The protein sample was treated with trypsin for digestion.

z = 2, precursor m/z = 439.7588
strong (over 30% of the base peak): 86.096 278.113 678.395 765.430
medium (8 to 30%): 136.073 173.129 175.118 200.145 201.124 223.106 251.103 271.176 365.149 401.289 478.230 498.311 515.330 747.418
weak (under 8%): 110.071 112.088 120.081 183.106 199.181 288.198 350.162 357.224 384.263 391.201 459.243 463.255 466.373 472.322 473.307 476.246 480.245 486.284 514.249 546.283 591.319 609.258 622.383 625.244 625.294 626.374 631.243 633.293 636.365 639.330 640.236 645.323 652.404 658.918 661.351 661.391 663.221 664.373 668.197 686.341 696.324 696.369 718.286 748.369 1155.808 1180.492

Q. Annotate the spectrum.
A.
175.12  y1
401.29  y3
515.33  y4
678.40  y5
765.43  y6
201.12  b2
478.23  b4
591.32  b5
271.18  y2-NH3
384.26  y3-NH3
498.31  y4-NH3
747.42  y6-H2O
173.13  a2
223.11  int SY-CO
251.10  int SY
278.11  int YN
365.15  int SYN
391.20  int YNL
86.10  immonium L/I
112.09  immonium R-NH3
136.07  immonium Y

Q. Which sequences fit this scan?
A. ISYNLLR
Posterior probability: 0.99
Other contenders: nothing close